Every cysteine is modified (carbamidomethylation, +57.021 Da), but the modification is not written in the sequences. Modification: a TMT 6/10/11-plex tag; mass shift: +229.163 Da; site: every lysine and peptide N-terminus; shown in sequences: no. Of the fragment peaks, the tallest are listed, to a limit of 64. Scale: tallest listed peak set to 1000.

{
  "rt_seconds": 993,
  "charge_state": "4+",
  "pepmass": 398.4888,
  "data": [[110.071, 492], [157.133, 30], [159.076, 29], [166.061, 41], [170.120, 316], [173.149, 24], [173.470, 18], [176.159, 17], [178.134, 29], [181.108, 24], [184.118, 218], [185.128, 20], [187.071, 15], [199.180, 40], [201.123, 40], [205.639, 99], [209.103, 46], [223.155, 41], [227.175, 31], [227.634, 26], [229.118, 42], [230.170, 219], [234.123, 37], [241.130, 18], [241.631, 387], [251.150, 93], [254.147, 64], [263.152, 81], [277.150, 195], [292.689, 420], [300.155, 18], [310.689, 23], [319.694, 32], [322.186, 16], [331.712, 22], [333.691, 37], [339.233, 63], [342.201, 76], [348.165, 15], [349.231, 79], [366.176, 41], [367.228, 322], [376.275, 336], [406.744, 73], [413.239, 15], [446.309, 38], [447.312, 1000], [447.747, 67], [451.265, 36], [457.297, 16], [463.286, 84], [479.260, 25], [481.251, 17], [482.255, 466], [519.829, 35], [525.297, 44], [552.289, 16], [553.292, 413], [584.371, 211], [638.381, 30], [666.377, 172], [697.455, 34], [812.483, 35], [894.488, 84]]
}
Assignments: immonium H at 110.071, int. AL-CO at 157.133, int. DA-CO at 159.076, int. HA-CO at 181.108, b1++ at 184.118, int. AL at 185.128, int. DA at 187.071, int. LL-CO at 199.180, int. LD-CO at 201.123, int. HA at 209.103, int. LH-CO at 223.155, int. LL at 227.175, int. LD at 229.118, cleaved tag at 230.170, b2++ at 241.631, int. LH at 251.150, b3++ at 277.150, y3++ at 292.689, int. DAL at 300.155, int. LHA at 322.186, b4++ at 333.691, a1+ at 339.233, int. LLD at 342.201, y4++ at 349.231, int. DLH at 366.176, b1+ at 367.228, y1+ at 376.275, y5++ at 406.744, int. DALL at 413.239, y2+ at 447.312, b6++ at 447.747, y6++ at 463.286, int. LDLH at 479.260, b2+ at 482.255, y7++ at 519.829, a3+ at 525.297, b3+ at 553.292, y3+ at 584.371, a4+ at 638.381, b4+ at 666.377, y4+ at 697.455, y5+ at 812.483, b6+ at 894.488
Proposed peptide: HDALLDLHAK
How sure: confident, 99%
Other possibilities: none
Stretches of unproven order: none

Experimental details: In terms of species, the sample is from Thermochaetoides thermophila. Experimental condition: strain: CGMCC 3.17990; material: mycelium; medium: CCM medium; time: 3 days growth; temperature: 30, 50 and 55 °C mixed in one TMT set; fraction: 2. The proteins underwent trypsin digestion. The instrument was Q Exactive Plus, and the fragmentation method was HCD.